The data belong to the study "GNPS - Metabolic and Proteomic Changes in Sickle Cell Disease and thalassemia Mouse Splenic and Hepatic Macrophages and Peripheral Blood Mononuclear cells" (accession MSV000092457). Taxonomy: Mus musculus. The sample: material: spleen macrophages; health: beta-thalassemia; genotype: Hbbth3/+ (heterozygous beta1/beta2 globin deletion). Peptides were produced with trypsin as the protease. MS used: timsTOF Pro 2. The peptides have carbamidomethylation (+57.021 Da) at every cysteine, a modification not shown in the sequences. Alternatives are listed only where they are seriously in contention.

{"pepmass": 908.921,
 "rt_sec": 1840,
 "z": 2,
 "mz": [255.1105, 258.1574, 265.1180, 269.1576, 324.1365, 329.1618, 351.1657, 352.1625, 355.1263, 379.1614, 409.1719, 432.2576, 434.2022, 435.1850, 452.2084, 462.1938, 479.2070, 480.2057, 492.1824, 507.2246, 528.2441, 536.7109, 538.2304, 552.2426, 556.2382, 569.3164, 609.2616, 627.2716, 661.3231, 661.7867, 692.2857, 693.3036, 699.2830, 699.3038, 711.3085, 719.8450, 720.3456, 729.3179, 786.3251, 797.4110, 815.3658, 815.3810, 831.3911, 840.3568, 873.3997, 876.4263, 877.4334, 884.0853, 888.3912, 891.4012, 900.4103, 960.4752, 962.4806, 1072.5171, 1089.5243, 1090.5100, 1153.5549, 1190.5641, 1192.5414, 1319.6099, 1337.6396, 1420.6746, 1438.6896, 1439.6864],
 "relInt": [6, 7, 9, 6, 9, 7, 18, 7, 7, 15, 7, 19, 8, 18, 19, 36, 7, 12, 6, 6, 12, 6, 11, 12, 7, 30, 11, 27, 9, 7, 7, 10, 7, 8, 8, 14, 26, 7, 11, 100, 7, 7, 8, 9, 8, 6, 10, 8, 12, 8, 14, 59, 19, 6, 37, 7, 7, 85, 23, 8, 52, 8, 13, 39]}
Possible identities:
1) ASGYTFTEYPMHWVK (confident, 99%)
Formula: C86H117N19O23S
Calculated mass: 1815.8290 Da
Share of listed intensity explained: 59%
Protein match: Immunoglobulin heavy variable 9-1 (Ighv9-1, A0A0B4J1P3)
Organism: Mus musculus
Residues whose order the peaks leave open: S2-Y4, P10-M11, V14-K15
Matched peaks:
m/z 265.1180: internal YT
m/z 351.1657: a4
m/z 379.1614: b4
m/z 409.1719: internal SGYT
m/z 432.2576: y3
m/z 462.1938: b5-H2O
m/z 480.2057: b5
m/z 569.3164: y4
m/z 609.2616: b6-H2O
m/z 627.2716: b6
m/z 693.3036: b12(2+)
m/z 719.8450: y11(2+)
m/z 786.3251: b13(2+)
m/z 797.4110: y6
m/z 873.3997: y14(2+)
m/z 900.4103: p-NH3(2+)
m/z 960.4752: y7
m/z 1089.5243: y8
m/z 1190.5641: y9
m/z 1319.6099: y10-H2O
m/z 1337.6396: y10
m/z 1420.6746: y11-H2O
m/z 1438.6896: y11